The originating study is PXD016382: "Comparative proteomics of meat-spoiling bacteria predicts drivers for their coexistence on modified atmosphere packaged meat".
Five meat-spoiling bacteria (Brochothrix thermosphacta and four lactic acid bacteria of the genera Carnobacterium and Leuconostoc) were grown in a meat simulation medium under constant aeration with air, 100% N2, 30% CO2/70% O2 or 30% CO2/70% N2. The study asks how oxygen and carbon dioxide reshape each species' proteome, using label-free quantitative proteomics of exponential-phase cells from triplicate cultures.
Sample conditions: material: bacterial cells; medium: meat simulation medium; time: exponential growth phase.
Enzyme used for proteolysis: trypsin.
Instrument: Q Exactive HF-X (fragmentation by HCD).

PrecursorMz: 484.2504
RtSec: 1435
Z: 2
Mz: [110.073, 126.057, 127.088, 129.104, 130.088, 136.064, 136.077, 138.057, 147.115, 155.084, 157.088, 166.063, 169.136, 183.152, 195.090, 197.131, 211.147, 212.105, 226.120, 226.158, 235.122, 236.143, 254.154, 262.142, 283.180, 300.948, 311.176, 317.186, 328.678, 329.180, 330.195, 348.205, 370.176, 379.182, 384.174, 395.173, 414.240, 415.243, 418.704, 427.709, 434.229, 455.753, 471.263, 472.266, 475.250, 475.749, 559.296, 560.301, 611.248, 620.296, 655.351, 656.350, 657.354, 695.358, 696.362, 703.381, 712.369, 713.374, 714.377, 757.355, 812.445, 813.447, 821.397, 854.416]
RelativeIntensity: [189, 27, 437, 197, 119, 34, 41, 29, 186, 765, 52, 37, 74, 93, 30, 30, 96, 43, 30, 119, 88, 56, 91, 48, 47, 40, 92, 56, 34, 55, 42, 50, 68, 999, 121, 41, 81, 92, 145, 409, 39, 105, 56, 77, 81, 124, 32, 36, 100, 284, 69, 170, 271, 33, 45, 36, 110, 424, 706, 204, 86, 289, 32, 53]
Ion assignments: {"y(1)+": 147.115, "y(2)+": 262.142, "y(4)+": 434.229, "y(6)+": 620.296, "y(7)+": 757.355, "y(7)++": 379.182, "y(8)+": 854.416, "y(8)++": 427.709, "b(2)+": 211.147, "b(3)+": 348.205, "b(8)+": 821.397, "y(1)-H2O+": 129.104, "y(1)-NH3+": 130.088, "y(7)-H2O++": 370.176, "y(8)-H2O++": 418.704, "b(3)-H2O+": 330.195, "a(2)+": 183.152, "precursor-H2O++": 475.250, "int(HGEA)": 395.173, "immonium H": 110.073}
ID: LPHGEATDK, probability 0.99
Modified residues: none
Matched intensity: 39%
Residues whose order the peaks leave open: G4-E5, A6-T7